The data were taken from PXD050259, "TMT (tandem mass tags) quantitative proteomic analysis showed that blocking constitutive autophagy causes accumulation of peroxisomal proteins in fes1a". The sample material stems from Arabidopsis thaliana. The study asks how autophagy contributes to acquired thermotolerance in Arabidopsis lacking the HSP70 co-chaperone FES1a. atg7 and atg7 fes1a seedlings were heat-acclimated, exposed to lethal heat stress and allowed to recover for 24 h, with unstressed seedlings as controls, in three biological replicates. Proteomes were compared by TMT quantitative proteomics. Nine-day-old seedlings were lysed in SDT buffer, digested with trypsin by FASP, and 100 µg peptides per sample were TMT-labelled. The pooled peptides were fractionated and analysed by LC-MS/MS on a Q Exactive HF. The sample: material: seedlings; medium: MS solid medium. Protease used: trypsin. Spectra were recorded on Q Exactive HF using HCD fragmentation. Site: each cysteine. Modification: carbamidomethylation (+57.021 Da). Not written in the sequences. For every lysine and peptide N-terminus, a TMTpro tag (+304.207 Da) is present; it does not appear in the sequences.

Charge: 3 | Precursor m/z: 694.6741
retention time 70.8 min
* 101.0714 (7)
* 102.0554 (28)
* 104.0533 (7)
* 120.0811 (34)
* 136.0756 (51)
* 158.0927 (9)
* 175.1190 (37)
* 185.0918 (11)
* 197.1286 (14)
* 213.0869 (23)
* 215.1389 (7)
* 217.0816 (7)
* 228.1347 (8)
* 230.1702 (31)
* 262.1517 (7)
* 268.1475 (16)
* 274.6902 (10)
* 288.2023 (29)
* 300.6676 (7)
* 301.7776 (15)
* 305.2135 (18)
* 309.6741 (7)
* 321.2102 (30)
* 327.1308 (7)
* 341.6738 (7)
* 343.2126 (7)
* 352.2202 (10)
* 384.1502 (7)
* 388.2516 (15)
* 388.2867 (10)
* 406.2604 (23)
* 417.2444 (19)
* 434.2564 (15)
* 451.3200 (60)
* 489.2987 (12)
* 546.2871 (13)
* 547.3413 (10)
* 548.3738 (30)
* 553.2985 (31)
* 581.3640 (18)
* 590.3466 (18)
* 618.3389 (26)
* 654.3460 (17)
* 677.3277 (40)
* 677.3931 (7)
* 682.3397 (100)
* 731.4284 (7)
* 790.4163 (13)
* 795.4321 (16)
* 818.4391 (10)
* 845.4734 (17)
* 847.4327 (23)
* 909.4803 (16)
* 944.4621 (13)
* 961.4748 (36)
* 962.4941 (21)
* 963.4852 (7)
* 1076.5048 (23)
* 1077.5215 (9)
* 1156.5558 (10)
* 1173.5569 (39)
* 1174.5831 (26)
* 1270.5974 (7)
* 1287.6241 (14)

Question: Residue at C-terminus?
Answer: That is arginine (R).

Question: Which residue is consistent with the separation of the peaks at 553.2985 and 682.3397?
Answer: Delta = 129.0412; match: glutamate (E) (residue mass 129.0426).

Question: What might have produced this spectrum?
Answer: TM(ox)EINPDNGIMEELR (confidence 0.99)

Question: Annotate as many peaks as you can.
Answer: 102.0554: immonium E | 104.0533: immonium M | 158.0927: y1-NH3+ | 175.1190: y1+ | 185.0918: PD-CO internal | 213.0869: PD internal | 228.1347: IN internal | 288.2023: y2+ | 305.2135: whole tag | 327.1308: NPD internal | 384.1502: PDNG internal | 406.2604: b1+ | 417.2444: y3+ | 489.2987: b2-CH4SO+ | 546.2871: y4+ | 553.2985: b2+ | 618.3389: b3-CH4SO+ | 654.3460: a3+ | 677.3277: y5+ | 682.3397: b3+ | 731.4284: b4-CH4SO+ | 790.4163: y6+ | 795.4321: b4+ | 845.4734: b5-CH4SO+ | 847.4327: y7+ | 944.4621: y8-NH3+ | 961.4748: y8+ | 1076.5048: y9+ | 1173.5569: y10+

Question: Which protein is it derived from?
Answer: Heat shock protein 90-1 (HSP90-1, P27323), residues 606 to 620 (other genes whose proteins hold it: 3).

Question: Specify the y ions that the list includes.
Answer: y1, y2, y3, y4, y5, y6, y7, y8, y9 and y10.

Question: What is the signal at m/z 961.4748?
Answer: m/z 961.4748 corresponds to y8+, i.e. the last 8 residues (NGIMEELR), charge 1+.

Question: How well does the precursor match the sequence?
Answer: Theoretical m/z = 694.6771, thus error = -4.3 ppm.